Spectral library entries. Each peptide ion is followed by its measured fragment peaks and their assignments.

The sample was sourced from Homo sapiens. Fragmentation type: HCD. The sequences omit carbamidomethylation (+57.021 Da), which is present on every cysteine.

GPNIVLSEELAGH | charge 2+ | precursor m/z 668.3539
	110.073 : 7 <imm(H)>
	127.088 : 11 <a2>
	155.083 : 12 <b2>
	156.078 : 26 <y1>
	195.090 : 3 <y2-H2O>
	200.141 : 6 <int NI-CO>
	212.104 : 14 <int PN>
	213.100 : 32 <y2>
	228.136 : 3 <int NI>
	229.131 : 3
	241.131 : 7 <a3>
	252.101 : 3 <b3-NH3>
	269.126 : 51 <b3>
	270.108 : 2
	284.137 : 36 <y3>
	297.194 : 3
	323.173 : 2
	325.189 : 7 <int PNI>
	336.206 : 3
	337.190 : 15
	354.216 : 81 <a4>
	355.073 : 2
	359.032 : 9
	360.031 : 8
	364.204 : 2 <b4-H2O>
	365.186 : 8 <b4-NH3>
	368.194 : 8
	372.180 : 3 <int EEL>
	379.237 : 2
	382.210 : 44 <b4>
	397.221 : 19 <y4>
	436.259 : 31
	450.274 : 2
	453.285 : 31 <a5>
	464.254 : 28 <b5-NH3>
	478.273 : 3
	481.278 : 29 <b5>
	495.293 : 2
	526.267 : 11 <y5>
	530.249 : 3
	549.346 : 6
	566.371 : 9 <a6>
	577.340 : 4 <b6-NH3>
	594.363 : 14 <b6>
	639.843 : 4 <y12²⁺>
	643.351 : 4
	655.306 : 17 <y6>
	656.321 : 3
	659.349 : 2 <prec-H2O²⁺>
	659.844 : 9 <prec-NH3²⁺>
	672.363 : 3
	700.365 : 3
	724.330 : 3 <y7-H2O>
	742.340 : 68 <y7>
	799.418 : 3
	809.424 : 3
	837.428 : 4
	855.425 : 98 <y8>
	857.446 : 3
	910.689 : 2
	936.487 : 8 <y9-H2O>
	954.494 : 100 <y9>
	1067.570 : 14 <y10>
	1181.629 : 4 <y11>
Match probability: 99%

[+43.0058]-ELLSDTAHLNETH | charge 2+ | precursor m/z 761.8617
	213.086 : 9
	215.139 : 7
	239.113 : 8 <y2-H2O>
	243.133 : 10
	257.124 : 24 <y2>
	258.147 : 8 <a2>
	283.140 : 8
	286.139 : 100 <b2>
	312.154 : 6
	352.160 : 6
	399.223 : 22 <b3>
	430.254 : 6
	441.198 : 6
	446.315 : 15
	464.757 : 13
	473.764 : 9
	486.255 : 7 <b4>
	500.209 : 17 <y4>
	506.779 : 7
	512.228 : 7
	562.751 : 18 <y10²⁺>
	577.355 : 48
	583.802 : 7
	613.293 : 18 <y5>
	619.292 : 22 <y11²⁺>
	621.297 : 8
	625.294 : 7 <b11-NH3²⁺>
	649.292 : 12
	656.356 : 12
	675.835 : 21 <y12²⁺>
	719.325 : 9
	720.849 : 10
	729.854 : 11
	731.326 : 10
	731.847 : 10
	734.341 : 16
	740.354 : 21
	750.349 : 29 <y6>
	752.851 : 21 <prec-H2O²⁺>
	753.352 : 34 <prec-NH3²⁺>
	818.470 : 12
	821.388 : 15 <y7>
	849.370 : 26
	859.489 : 9
	868.380 : 7
	875.491 : 32
	910.427 : 7 <b8>
	922.435 : 20 <y8>
	928.509 : 10
	946.519 : 9
	969.425 : 8
	978.410 : 30
	1012.550 : 17
	1037.462 : 19 <y9>
	1083.581 : 9
	1091.495 : 8
	1106.486 : 8 <y10-H2O>
	1124.494 : 77 <y10>
	1148.519 : 24
	1237.579 : 21 <y11>
	1266.597 : 8 <b11>
	1322.653 : 8
	1350.636 : 10
	1367.642 : 7 <b12>
Match probability: 99%

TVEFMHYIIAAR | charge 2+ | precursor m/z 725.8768
	110.071 : 7 <imm(H)>
	115.426 : 3
	167.663 : 4
	173.114 : 5
	173.128 : 77 <a2>
	173.176 : 4
	175.118 : 9 <y1>
	185.447 : 4
	190.768 : 4
	201.123 : 48 <b2>
	262.783 : 4
	277.117 : 9 <int EF>
	277.152 : 5 <int YI>
	284.132 : 5
	309.278 : 5
	317.191 : 11 <y3>
	330.164 : 32 <b3>
	349.362 : 4
	422.244 : 31 <y7²⁺>
	430.277 : 10 <y4>
	449.237 : 7 <a4>
	477.233 : 24 <b4>
	543.229 : 6
	543.363 : 41 <y5>
	561.298 : 21 <y9²⁺>
	616.811 : 22 <y10-H2O²⁺>
	625.822 : 48 <y10²⁺>
	626.813 : 5
	675.351 : 17 <y11²⁺>
	706.421 : 92 <y6>
	717.344 : 7
	843.483 : 100 <y7>
	908.390 : 9 <b7>
	974.145 : 6
	974.519 : 47 <y8>
	1121.593 : 36 <y9>
	1250.630 : 59 <y10>
Match probability: 99%

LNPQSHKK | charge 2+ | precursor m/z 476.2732
	129.102 : 5 <y1-H2O>
	130.087 : 2 <y1-NH3>
	141.102 : 2
	147.113 : 4 <y1>
	183.113 : 17
	194.081 : 1
	200.140 : 8 <a2>
	211.108 : 16 <b2-NH3>
	225.098 : 2 <int SH>
	226.119 : 4 <int PQ>
	228.135 : 29 <b2>
	266.161 : 2 <int HK>
	275.208 : 3 <y2>
	289.656 : 2
	313.151 : 1 <int PQS>
	345.191 : 3
	353.194 : 3 <int SHK>
	353.704 : 6 <y6-H2O²⁺>
	362.709 : 62 <y6²⁺>
	381.152 : 1
	388.707 : 1
	402.212 : 1
	402.706 : 1
	410.209 : 1
	410.723 : 1 <y7-H2O²⁺>
	411.218 : 5 <y7-NH3²⁺>
	412.267 : 3 <y3>
	419.730 : 13 <y7²⁺>
	422.215 : 1
	425.214 : 3
	432.198 : 1
	450.209 : 5 <int PQSH>
	458.755 : 1
	459.247 : 2
	467.760 : 5 <prec-NH3²⁺>
	499.299 : 9 <y4>
	578.305 : 15 <int PQSHK>
	596.316 : 4
	609.350 : 1 <y5-H2O>
	610.334 : 2 <y5-NH3>
	627.358 : 4 <y5>
	689.376 : 1
	706.399 : 5 <y6-H2O>
	724.410 : 100 <y6>
	805.430 : 2 <b7>
	821.433 : 1 <y7-NH3>
	823.436 : 1
	838.453 : 4 <y7>
	849.423 : 5
Match probability: 99%

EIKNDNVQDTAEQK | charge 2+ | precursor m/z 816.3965
	129.066 : 10
	129.102 : 100 <y1-H2O>
	130.086 : 10 <y1-NH3>
	147.113 : 10 <y1>
	197.129 : 8
	201.087 : 4 <int AE>
	208.108 : 5
	215.139 : 26 <a2>
	226.118 : 3
	230.077 : 5 <int ND>
	239.149 : 10
	240.097 : 7 <int EQ-H2O>
	240.134 : 13
	257.161 : 22 <y2-H2O>
	258.109 : 5 <int EQ>
	258.144 : 33 <y2-NH3>
	275.171 : 22 <y2>
	329.145 : 5 <int DNV>
	353.217 : 3 <b3-H2O>
	355.069 : 5
	358.171 : 7 <int KND>
	369.177 : 7
	386.203 : 25 <y3-H2O>
	404.214 : 7 <y3>
	443.188 : 7 <int NDNV>
	446.643 : 5
	450.240 : 6
	467.263 : 9 <b4-H2O>
	475.252 : 19 <y4>
	537.228 : 5
	554.261 : 9
	559.275 : 5 <y5-NH3>
	565.258 : 5 <y10-H2O²⁺>
	571.281 : 7
	576.299 : 46 <y5>
	582.289 : 16 <b5-H2O>
	600.292 : 5
	674.302 : 5 <y6-NH3>
	678.304 : 4
	679.310 : 8 <b12²⁺>
	686.821 : 9 <y12-NH3²⁺>
	691.327 : 30 <y6>
	695.333 : 30 <y12²⁺>
	697.330 : 3
	751.880 : 3 <y13²⁺>
	778.380 : 5
	795.398 : 7 <b7-H2O>
	798.889 : 6
	799.379 : 7
	801.372 : 7 <y7-H2O>
	802.358 : 21 <y7-NH3>
	807.392 : 20 <prec-H2O²⁺>
	814.370 : 5
	819.384 : 17 <y7>
	918.454 : 17 <y8>
	919.446 : 8
	1032.498 : 26 <y9>
	1038.486 : 7 <b9-H2O>
	1115.491 : 7
	1147.525 : 18 <y10>
	1244.541 : 6 <y11-NH3>
	1245.542 : 7 <y11-NH3 M+1>
	1261.567 : 24 <y11>
	1389.658 : 3 <y12>
Match probability: 99%

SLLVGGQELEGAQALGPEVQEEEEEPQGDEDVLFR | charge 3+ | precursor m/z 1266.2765
	175.119 : 11 <y1>
	201.124 : 7 <b2>
	226.119 : 7 <int PQ>
	227.103 : 8 <int PE>
	241.081 : 6 <int EE-H2O>
	258.107 : 2 <int QE>
	259.092 : 5 <int EE>
	284.123 : 10 <int GPE>
	296.199 : 2 <b3-H2O>
	314.207 : 13 <b3>
	322.188 : 15 <y2>
	357.177 : 2 <int EVQ>
	370.124 : 6 <int EEE-H2O>
	387.150 : 2 <int QEE>
	388.134 : 3 <int EEE>
	398.169 : 2 <int PQGD>
	413.274 : 3 <b4>
	435.271 : 32 <y3>
	454.230 : 3 <int PEVQ>
	473.962 : 2
	485.241 : 2
	511.254 : 3
	534.340 : 13 <y4>
	583.277 : 6
	588.289 : 36 <y10²⁺>
	640.289 : 3
	649.366 : 8 <y5>
	742.341 : 2
	753.378 : 2
	769.342 : 3
	774.285 : 2
	778.406 : 12 <y6>
	784.417 : 5 <b8>
	893.431 : 7 <y7>
	897.502 : 6 <b9>
	941.434 : 2
	950.458 : 25 <y8>
	1026.552 : 6 <b10>
	1078.512 : 7 <y9>
	1083.548 : 2 <b11>
	1099.440 : 7
	1136.600 : 2 <b12-H2O>
	1137.519 : 6 <y19²⁺>
	1154.597 : 7 <b12>
	1156.465 : 7
	1157.508 : 7 <y20-NH3²⁺>
	1166.011 : 8 <y20²⁺>
	1175.570 : 100 <y10>
	1223.050 : 5
	1258.063 : 3 <y22²⁺>
	1282.654 : 3 <b13>
	1286.603 : 5 <y11-H2O>
	1304.605 : 16 <y11>
	1335.693 : 3 <b14-H2O>
	1353.705 : 10 <b14>
	1433.660 : 8 <y12>
	1466.781 : 8 <b15>
	1562.699 : 7 <y13>
	1691.750 : 3 <y14>
	1820.794 : 2 <y15>
	1821.760 : 3
	1931.855 : 3
	2424.149 : 2
	3094.806 : 2
Match probability: 99%